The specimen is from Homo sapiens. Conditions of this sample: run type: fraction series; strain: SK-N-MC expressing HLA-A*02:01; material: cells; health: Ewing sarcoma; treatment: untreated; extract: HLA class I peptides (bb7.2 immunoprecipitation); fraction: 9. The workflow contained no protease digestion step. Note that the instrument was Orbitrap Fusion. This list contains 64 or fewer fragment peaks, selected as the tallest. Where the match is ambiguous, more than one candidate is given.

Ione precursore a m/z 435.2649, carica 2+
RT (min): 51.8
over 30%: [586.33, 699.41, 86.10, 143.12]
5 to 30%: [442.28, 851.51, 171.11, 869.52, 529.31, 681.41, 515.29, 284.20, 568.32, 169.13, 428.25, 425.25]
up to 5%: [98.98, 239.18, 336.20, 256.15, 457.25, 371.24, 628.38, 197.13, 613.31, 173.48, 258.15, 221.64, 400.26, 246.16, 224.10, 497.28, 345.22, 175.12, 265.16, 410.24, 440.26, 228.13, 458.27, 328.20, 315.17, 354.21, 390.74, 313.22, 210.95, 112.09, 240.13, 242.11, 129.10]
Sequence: GLLGSPVRA - 99%
Modified residues: none
Share of listed intensity explained: 86%
Cleavages seen: 7 of 8
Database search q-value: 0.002
From protein: M-phase inducer phosphatase 2 (CDC25B, P30305)
Protein positions: 38-46
Residues the ladder does not order: G1-L2
Fragment annotation: 86.10 (imm. L/I); 112.09 (imm. R-NH3); 143.12 (a2); 169.13 (int. PV-CO); 171.11 (b2); 197.13 (int. PV); 221.64 (y4²⁺); 224.10 (int. GSP-H2O); 240.13 (int. LGS-H2O); 242.11 (int. GSP); 246.16 (y2); 256.15 (y5-H2O²⁺); 258.15 (int. LGS); 265.16 (y5²⁺); 284.20 (b3); 328.20 (y3-NH3); 345.22 (y3); 390.74 (b8²⁺); 400.26 (a5); 410.24 (b5-H2O); 425.25 (y4-NH3); 428.25 (b5); 440.26 (int. SPVR); 442.28 (y4); 529.31 (y5); 568.32 (y6-H2O); 586.33 (y6); 681.41 (y7-H2O); 699.41 (y7); 869.52 (precursor)